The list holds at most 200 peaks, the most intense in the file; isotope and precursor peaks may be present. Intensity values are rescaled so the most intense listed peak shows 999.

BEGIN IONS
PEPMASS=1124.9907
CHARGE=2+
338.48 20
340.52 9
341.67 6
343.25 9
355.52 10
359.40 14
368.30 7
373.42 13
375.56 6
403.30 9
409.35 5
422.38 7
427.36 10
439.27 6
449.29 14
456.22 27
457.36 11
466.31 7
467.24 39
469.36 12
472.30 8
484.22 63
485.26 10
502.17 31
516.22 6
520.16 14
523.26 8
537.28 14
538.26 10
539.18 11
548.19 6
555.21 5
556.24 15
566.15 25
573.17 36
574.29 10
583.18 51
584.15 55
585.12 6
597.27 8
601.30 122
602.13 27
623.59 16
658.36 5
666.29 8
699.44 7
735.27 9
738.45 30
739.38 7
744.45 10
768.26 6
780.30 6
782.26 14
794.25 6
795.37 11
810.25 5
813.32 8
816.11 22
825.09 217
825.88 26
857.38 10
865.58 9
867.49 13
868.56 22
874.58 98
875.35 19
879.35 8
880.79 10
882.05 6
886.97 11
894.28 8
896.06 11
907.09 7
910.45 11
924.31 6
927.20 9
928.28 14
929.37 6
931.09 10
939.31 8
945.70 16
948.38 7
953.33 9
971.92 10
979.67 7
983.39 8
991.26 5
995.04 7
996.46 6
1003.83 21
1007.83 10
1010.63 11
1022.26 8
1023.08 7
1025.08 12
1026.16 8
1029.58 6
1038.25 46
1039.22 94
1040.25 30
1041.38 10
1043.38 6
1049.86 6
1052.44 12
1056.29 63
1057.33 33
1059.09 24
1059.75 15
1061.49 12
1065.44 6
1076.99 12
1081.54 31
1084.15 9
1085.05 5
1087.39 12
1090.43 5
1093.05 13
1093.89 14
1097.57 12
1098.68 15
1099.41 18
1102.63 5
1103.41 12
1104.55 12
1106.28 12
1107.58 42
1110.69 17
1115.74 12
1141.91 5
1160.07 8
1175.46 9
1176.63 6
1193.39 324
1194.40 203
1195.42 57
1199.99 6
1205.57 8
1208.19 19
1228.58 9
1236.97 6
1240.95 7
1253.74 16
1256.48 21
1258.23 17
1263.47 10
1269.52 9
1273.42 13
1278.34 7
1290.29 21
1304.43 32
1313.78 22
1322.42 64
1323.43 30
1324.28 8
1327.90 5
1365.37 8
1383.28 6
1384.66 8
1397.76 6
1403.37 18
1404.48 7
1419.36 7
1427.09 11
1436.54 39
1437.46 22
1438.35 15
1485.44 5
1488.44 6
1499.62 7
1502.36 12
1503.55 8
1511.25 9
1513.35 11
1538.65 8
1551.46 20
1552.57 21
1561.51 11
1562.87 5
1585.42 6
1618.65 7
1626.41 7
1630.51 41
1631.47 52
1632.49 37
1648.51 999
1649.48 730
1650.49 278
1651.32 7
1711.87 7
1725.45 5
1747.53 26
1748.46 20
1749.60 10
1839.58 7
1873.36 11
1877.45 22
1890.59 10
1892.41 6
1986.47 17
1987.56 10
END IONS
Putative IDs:
1. ENEEVPDNEPNDEDTYIVK 0.99
Calculated monoisotopic mass: 2247.9655 Da
Intensity explained: 64%
Bonds covered: 7 of 18
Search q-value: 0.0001
Source protein: RRM domain-containing protein (BEMITA_LOCUS3482, A0A9P0CDV2)
Location: 90-108
Assigned peaks: 484.22 b4-H2O, 485.26 b4-H2O isotope, 502.17 b4, 573.17 a5, 583.18 b5-H2O, 584.15 b5-NH3, 585.12 b5-NH3 isotope, 601.30 b5, 602.13 b5 isotope, 738.45 y6, 739.38 y6 isotope, 825.09 y14^2, 874.58 y15^2, 1038.25 b9-H2O, 1039.22 b9-NH3, 1040.25 b9-NH3 isotope, 1056.29 b9, 1057.33 b9 isotope, 1193.39 y10, 1194.40 y10 isotope, 1304.43 y11-H2O, 1322.42 y11, 1323.43 y11 isotope, 1436.54 y12, 1437.46 y12 isotope, 1551.46 y13, 1552.57 y13 isotope, 1630.51 y14-H2O, 1631.47 y14-NH3, 1632.49 y14-NH3 isotope, 1648.51 y14, 1649.48 y14 isotope, 1747.53 y15, 1748.46 y15 isotope

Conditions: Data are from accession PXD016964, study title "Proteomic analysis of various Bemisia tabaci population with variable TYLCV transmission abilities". Derived from Bemisia tabaci. Sample conditions: material: whole adult insects; medium: cotton seedlings. Protease: trypsin. The mass spectrometer was LTQ Orbitrap Velos. Low-resolution MS/MS; allow 0.5 m/z on fragment masses.